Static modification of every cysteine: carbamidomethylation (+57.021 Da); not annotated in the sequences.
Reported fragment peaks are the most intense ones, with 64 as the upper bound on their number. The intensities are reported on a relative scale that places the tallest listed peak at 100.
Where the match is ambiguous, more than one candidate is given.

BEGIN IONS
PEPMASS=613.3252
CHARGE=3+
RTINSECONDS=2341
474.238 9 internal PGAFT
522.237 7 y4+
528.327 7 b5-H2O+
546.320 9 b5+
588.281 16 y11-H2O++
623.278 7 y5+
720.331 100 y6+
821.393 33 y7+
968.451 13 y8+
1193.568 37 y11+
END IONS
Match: TILFAVPGAFTPTCSQK (confidence 0.90)
Calculated monoisotopic mass: 1836.9444 Da
Explained intensity: 100%
Backbone bonds with an ion: 7 of 16
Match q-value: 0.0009
Species: Arabidopsis thaliana
Order taken from the database: T1-A5, P7-A9, C14-K17

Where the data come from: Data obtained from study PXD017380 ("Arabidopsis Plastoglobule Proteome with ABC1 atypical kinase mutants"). Species of origin: Arabidopsis thaliana. Recorded for this sample: strain: Col-0; time: 2.5 weeks growth; medium: soil, 16 hour photoperiod. The peptides result from digestion with trypsin. Spectra from Q Exactive.